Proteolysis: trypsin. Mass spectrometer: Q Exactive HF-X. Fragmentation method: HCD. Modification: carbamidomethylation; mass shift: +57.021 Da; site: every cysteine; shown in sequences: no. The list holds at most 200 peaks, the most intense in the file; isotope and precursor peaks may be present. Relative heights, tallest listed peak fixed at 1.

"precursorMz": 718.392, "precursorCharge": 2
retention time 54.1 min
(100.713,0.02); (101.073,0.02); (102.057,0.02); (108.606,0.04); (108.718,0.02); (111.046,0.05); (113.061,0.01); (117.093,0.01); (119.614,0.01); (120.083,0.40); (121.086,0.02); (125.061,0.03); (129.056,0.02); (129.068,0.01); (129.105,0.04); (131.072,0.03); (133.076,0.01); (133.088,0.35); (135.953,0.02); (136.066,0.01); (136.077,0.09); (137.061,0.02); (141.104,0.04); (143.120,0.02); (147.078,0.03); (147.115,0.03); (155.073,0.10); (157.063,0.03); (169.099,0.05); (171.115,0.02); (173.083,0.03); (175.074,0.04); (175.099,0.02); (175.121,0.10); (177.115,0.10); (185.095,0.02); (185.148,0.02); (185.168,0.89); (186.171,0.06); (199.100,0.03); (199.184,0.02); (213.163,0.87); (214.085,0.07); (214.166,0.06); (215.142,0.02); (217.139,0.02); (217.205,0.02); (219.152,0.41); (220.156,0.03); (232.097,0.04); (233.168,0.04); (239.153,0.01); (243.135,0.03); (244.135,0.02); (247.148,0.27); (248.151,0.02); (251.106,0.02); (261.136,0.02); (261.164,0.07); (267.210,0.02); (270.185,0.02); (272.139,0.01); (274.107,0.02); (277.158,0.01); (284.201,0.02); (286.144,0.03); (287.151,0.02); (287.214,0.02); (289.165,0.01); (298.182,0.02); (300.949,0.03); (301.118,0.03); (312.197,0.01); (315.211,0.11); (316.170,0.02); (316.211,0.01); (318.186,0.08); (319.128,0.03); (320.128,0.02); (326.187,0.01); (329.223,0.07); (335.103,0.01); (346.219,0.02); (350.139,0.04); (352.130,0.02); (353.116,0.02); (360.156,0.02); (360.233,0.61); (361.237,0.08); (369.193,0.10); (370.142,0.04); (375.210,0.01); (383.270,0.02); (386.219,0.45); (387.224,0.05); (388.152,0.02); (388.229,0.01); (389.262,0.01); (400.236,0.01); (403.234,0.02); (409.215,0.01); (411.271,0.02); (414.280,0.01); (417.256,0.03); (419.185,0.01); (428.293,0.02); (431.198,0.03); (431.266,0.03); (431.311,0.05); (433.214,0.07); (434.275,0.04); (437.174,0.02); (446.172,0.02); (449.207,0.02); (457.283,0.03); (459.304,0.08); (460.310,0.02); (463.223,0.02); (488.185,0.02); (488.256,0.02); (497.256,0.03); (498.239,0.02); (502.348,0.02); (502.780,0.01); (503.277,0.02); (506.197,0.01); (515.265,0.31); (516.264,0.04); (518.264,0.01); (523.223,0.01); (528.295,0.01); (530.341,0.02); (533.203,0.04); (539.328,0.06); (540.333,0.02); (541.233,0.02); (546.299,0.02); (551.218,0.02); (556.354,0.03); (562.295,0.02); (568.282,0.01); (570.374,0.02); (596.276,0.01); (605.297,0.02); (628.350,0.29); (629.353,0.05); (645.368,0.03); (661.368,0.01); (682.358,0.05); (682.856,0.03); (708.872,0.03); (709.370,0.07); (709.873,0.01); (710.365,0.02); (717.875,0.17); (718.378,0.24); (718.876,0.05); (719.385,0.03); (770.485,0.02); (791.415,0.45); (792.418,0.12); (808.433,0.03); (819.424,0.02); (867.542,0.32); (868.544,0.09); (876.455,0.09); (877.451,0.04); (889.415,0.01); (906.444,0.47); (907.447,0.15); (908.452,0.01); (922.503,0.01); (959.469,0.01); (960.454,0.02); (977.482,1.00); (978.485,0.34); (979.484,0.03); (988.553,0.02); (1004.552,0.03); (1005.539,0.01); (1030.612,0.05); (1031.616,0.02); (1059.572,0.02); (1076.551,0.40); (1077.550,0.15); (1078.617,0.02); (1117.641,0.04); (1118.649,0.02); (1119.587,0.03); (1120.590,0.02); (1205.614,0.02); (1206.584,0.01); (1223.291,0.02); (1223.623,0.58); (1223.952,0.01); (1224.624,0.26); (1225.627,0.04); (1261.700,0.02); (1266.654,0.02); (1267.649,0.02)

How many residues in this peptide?
It contains 12 residues.

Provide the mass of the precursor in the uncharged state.
The value is 1434.769 Da, the product of (m/z − 1.00728) and 2.

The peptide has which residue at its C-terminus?
Arginine [R].

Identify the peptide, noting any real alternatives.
{"VIFVADYIEPNR": "secure, 99%"}

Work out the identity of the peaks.
102.057 imm(E), 120.083 imm(F), 121.086 imm(F) isotope, 136.077 imm(Y), 143.120 internal VA-CO, 171.115 internal VA, 175.121 y1, 185.168 a2, 186.171 a2 isotope, 213.163 b2, 214.166 b2 isotope, 219.152 internal FV-CO, 220.156 internal FV-CO isotope, 233.168 internal IF-CO, 247.148 internal FV, 248.151 internal FV isotope, 261.164 internal IF, 272.139 y2-NH3, 277.158 internal YI, 286.144 internal VAD, 289.165 y2, 318.186 internal FVA, 350.139 internal ADY, 360.233 b3, 361.237 b3 isotope, 369.193 y3-NH3, 386.219 y3, 387.224 y3 isotope, 388.229 y3 2nd isotope, 431.311 a4, 433.214 internal FVAD, 449.207 internal VADY, 459.304 b4, 460.310 b4 isotope, 463.223 internal ADYI, 497.256 y4-H2O, 498.239 y4-NH3, 502.348 a5, 515.265 y4, 516.264 y4 isotope, 530.341 b5, 628.350 y5, 629.353 y5 isotope, 645.368 b6, 791.415 y6, 792.418 y6 isotope, 808.433 b7, 889.415 y7-NH3, 906.444 y7, 907.447 y7 isotope, 908.452 y7 2nd isotope, 959.469 y8-H2O, 960.454 y8-NH3, 977.482 y8, 978.485 y8 isotope, 979.484 y8 2nd isotope, 1076.551 y9, 1077.550 y9 isotope, 1205.614 y10-H2O, 1223.623 y10, 1224.624 y10 isotope, 1225.627 y10 2nd isotope